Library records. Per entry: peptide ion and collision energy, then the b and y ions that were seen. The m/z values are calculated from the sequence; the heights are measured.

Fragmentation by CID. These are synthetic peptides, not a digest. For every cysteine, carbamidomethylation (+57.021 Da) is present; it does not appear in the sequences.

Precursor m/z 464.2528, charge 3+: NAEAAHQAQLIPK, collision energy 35
147.113 | 1 = y1;
186.087 | 15 = b2;
244.166 | 6 = y2;
299.700 | 1 = y5++;
315.130 | 6 = b3;
335.218 | 1 = y6++;
357.250 | 2 = y3;
361.664 | 1 = b7++;
386.167 | 3 = b4;
397.183 | 2 = b8++;
399.248 | 2 = y7++;
457.204 | 2 = b5;
467.777 | 1 = y8++;
470.334 | 3 = y4;
503.296 | 15 = y9++;
517.754 | 2 = b10++;
538.814 | 34 = y10++;
574.296 | 4 = b11++;
594.263 | 24 = b6;
598.392 | 3 = y5;
603.336 | 100 = y11++;
622.823 | 1 = b12++;
638.854 | 19 = y12++;
669.429 | 2 = y6;
722.322 | 1 = b7;
793.359 | 1 = b8;
797.488 | 1 = y7;
921.417 | 1 = b9;
934.547 | 1 = y8;
1034.501 | 1 = b10;
1147.585 | 1 = b11

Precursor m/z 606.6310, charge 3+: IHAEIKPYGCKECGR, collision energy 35
175.119 | 1 = y1;
226.119 | 1 = b4++;
232.140 | 1 = y2;
251.150 | 14 = b2;
261.110 | 1 = y4++;
322.187 | 3 = b3;
325.158 | 1 = y5++;
392.171 | 1 = y3;
395.235 | 1 = b7++;
405.173 | 1 = y6++;
433.684 | 2 = y7++;
451.230 | 2 = b4;
476.766 | 1 = b8++;
505.277 | 1 = b9++;
515.216 | 3 = y8++;
521.214 | 2 = y4;
563.742 | 6 = y9++;
564.314 | 7 = b5;
585.292 | 5 = b10++;
627.790 | 5 = y10++;
649.309 | 3 = y5;
649.340 | 3 = b11++;
684.332 | 6 = y11++;
692.409 | 1 = b6;
713.861 | 1 = b12++;
748.853 | 13 = y12++;
784.371 | 100 = y13++;
789.462 | 1 = b7;
793.876 | 6 = b13++;
809.339 | 1 = y6;
822.387 | 1 = b14++;
852.901 | 2 = y14++;
866.361 | 11 = y7;
952.525 | 5 = b8;
1009.547 | 1 = b9;
1029.424 | 1 = y8;
1126.477 | 6 = y9;
1169.577 | 1 = b10;
1254.572 | 1 = y10

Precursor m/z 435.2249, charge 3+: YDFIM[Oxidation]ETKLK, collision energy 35
130.602 | 1 = y2++;
147.113 | 4 = y1;
194.650 | 1 = y3++;
260.197 | 3 = y2;
279.098 | 58 = b2;
309.695 | 1 = y5++;
388.292 | 2 = y3;
489.340 | 5 = y4;
522.739 | 2 = b8++;
539.250 | 19 = b4;
570.802 | 100 = y9++;
579.281 | 1 = b9++;
618.382 | 11 = y5;
686.285 | 1 = b5;
765.417 | 9 = y6;
815.328 | 1 = b6;
878.502 | 1 = y7;
916.376 | 1 = b7;
1025.570 | 1 = y8;
1044.471 | 1 = b8

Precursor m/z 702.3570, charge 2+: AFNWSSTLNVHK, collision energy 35
219.113 | 4 = b2;
284.172 | 11 = y2;
333.156 | 14 = b3;
356.211 | 1 = y6++;
383.240 | 5 = y3;
399.727 | 1 = y7++;
443.243 | 1 = y8++;
497.283 | 19 = y4;
519.235 | 11 = b4;
536.283 | 7 = y9++;
593.304 | 62 = y10++;
606.267 | 7 = b5;
610.367 | 14 = y5;
629.304 | 1 = b11++;
666.838 | 15 = y11++;
693.299 | 44 = b6;
711.415 | 13 = y6;
794.347 | 2 = b7;
798.447 | 46 = y7;
885.479 | 100 = y8;
907.431 | 4 = b8;
1021.474 | 3 = b9;
1071.558 | 35 = y9;
1120.542 | 12 = b10;
1185.601 | 14 = y10;
1257.601 | 18 = b11;
1332.670 | 1 = y11

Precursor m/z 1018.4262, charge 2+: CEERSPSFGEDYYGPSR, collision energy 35
290.081 | 1 = b2;
359.204 | 1 = y3;
416.225 | 3 = y4;
419.123 | 1 = b3;
497.208 | 1 = b8++;
522.225 | 1 = y9++;
525.719 | 1 = b9++;
575.224 | 6 = b4;
579.289 | 3 = y5;
590.240 | 1 = b10++;
639.275 | 1 = y11++;
647.754 | 1 = b11++;
662.256 | 5 = b5;
687.802 | 1 = y12++;
729.286 | 1 = b12++;
742.352 | 100 = y6;
759.309 | 1 = b6;
809.368 | 32 = y14++;
810.817 | 2 = b13++;
839.328 | 2 = b14++;
846.341 | 2 = b7;
857.379 | 14 = y7;
873.890 | 64 = y15++;
887.854 | 1 = b15++;
931.370 | 1 = b16++;
938.411 | 2 = y16++;
986.421 | 4 = y8;
993.409 | 3 = b8;
1043.443 | 7 = y9;
1050.431 | 2 = b9;
1179.474 | 11 = b10;
1190.511 | 5 = y10;
1277.543 | 14 = y11;
1294.500 | 81 = b11;
1374.596 | 25 = y12;
1457.564 | 4 = b12;
1461.628 | 13 = y13;
1620.627 | 5 = b13;
1677.649 | 3 = b14;
1746.772 | 1 = y15;
1774.701 | 1 = b15;
1861.733 | 1 = b16